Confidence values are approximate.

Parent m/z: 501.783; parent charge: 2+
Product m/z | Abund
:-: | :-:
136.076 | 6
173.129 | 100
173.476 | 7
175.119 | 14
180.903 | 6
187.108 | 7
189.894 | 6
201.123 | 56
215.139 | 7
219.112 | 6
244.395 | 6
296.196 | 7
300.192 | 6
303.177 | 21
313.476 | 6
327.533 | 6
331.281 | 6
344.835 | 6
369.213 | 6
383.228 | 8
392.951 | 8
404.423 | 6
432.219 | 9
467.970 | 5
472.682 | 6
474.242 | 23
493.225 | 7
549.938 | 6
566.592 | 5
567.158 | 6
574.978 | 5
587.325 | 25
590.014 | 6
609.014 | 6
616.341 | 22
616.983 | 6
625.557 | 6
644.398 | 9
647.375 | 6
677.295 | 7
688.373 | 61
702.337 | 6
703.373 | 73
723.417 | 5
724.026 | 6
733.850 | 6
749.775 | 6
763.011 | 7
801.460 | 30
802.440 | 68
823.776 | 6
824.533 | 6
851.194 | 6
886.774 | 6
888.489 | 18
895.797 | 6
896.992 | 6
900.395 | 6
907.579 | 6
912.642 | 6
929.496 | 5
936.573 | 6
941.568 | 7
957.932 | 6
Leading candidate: SLVSLAEQR
Reliability: firm
Cleavages seen: 6 of 8
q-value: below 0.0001
Precursor neutral mass: 1001.551 Da
Assigned peaks:
  173.13 a2
  175.12 y1
  187.11 int. VS
  201.12 b2
  300.19 b3
  303.18 y2
  369.21 b4-H2O
  432.22 y3
  616.34 y5
  703.37 y6
  802.44 y7
Probable co-eluting peptide: LSITLNANR (2+), giving y4 474.24, y5 587.33, y6 688.37, y7 801.46, y8 888.49

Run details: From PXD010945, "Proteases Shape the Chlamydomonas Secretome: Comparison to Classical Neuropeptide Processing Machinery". The sample derives from Chlamydomonas reinhardtii. Sample details: material: soluble secretome of mating gametes; extract: SDS-PAGE gel slice, tryptic digest. Digestion enzyme: trypsin. For these measurements the instrument was Orbitrap Fusion.